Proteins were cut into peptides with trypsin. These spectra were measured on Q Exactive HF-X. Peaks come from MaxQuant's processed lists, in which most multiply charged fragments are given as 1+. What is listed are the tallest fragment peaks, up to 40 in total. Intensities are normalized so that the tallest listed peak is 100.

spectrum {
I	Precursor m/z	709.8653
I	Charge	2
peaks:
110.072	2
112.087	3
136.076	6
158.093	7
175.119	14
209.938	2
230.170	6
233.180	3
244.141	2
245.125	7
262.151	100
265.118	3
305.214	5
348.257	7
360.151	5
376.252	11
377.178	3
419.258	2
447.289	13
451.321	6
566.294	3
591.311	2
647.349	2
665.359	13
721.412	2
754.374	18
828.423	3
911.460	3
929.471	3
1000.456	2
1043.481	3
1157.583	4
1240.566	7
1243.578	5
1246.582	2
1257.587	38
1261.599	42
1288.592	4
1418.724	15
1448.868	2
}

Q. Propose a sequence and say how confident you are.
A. (+304.21)-AAW(+31.99)YTIDSR, probability 0.90

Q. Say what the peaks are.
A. 175.119 = y1 +R | 262.151 = y2 +S | 377.178 = y3 +D | 591.311 = y5 +TI | 754.374 = y6 +Y | 1043.481 = y8 +AW(+31.99) | 376.252 = b1 +(+304.21)-A | 447.289 = b2 +A | 665.359 = b3 +W(+31.99) | 828.423 = b4 +Y | 929.471 = b5 +T | 1157.583 = b7 +ID | 158.093 = y1-NH3 | 244.141 = y2-H2O | 245.125 = y2-NH3 | 360.151 = y3-NH3 | 647.349 = b3-H2O | 911.460 = b5-H2O | 348.257 = a1 | 1418.724 = parent | 265.118 = YT internal | 112.087 = imm R-NH3 | 136.076 = imm Y | 305.214 = whole tag

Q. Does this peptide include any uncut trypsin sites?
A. Count: 0.

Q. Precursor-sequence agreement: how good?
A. The theoretical m/z is 709.8654, which gives an error of -0.1 ppm.